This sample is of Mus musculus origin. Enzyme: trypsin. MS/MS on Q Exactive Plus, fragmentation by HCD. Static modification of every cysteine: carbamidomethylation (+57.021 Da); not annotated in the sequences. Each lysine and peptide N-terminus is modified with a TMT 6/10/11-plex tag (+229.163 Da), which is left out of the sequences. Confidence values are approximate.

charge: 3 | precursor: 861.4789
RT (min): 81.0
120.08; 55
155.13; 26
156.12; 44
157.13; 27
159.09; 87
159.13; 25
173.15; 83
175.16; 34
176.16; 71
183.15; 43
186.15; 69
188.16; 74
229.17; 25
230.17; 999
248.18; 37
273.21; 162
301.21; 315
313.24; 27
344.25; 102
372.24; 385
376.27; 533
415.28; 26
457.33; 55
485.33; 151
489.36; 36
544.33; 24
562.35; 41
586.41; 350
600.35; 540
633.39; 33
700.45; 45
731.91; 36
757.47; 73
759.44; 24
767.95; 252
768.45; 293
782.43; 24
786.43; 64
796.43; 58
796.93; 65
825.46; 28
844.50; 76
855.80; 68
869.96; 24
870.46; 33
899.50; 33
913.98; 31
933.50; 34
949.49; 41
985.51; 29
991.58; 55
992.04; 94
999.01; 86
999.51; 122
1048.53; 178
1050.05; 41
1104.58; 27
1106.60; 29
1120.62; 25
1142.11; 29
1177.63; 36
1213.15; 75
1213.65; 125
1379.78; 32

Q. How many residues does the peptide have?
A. 17 residues.

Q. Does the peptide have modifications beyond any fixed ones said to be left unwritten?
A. The answer is no.

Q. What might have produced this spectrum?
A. AAIDWFDGKEFSGNPIK [high, 99%]

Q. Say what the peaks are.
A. 376.27 = y1; 489.36 = y2; 586.41 = y3; 700.45 = y4; 757.47 = y5; 844.50 = y6; 991.58 = y7; 1120.62 = y8; 767.95 = y10²⁺; 825.46 = y11²⁺; 992.04 = y13²⁺; 301.21 = b1; 372.24 = b2; 485.33 = b3; 600.35 = b4; 786.43 = b5; 933.50 = b6; 1048.53 = b7; 731.91 = b9²⁺; 796.43 = b10²⁺; 869.96 = b11²⁺; 999.01 = b14²⁺; 759.44 = y10-NH3²⁺; 273.21 = a1; 344.25 = a2; 457.33 = a3; 855.80 = p-NH3³⁺; 415.28 = GK internal; 544.33 = GKE internal; 120.08 = immonium F; 159.09 = immonium W; 230.17 = whole tag; 768.45 = y10²⁺ 13C; 796.93 = b10²⁺ 13C; 870.46 = b11²⁺ 13C; 999.51 = b14²⁺ 13C